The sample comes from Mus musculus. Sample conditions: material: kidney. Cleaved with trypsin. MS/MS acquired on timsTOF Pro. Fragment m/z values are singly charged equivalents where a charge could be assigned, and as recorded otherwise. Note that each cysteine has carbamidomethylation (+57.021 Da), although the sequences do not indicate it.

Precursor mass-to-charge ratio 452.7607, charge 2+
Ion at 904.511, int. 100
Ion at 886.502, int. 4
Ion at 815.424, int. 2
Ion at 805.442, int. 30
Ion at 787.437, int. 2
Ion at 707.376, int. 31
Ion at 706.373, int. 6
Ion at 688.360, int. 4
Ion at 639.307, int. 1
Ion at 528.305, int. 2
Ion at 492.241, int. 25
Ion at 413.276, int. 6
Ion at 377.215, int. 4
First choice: VVK[+86.0368]DTTR - fairly confident, 90%
Modifications: hydroxyisobutyrylation on K3 | Theoretical neutral mass: 903.5025 Da | Intensity explained: 83% | From protein: V-type proton ATPase subunit E 1 (Atp6v1e1, P50518) | Neutral mass: 903.507 Da
Ions assigned: [(377.22, "y3"), (413.28, "b3"), (492.24, "y4"), (528.31, "b4"), (688.36, "y5-H2O"), (706.37, "y5"), (787.44, "y6-H2O"), (805.44, "y6"), (904.51, "parent")]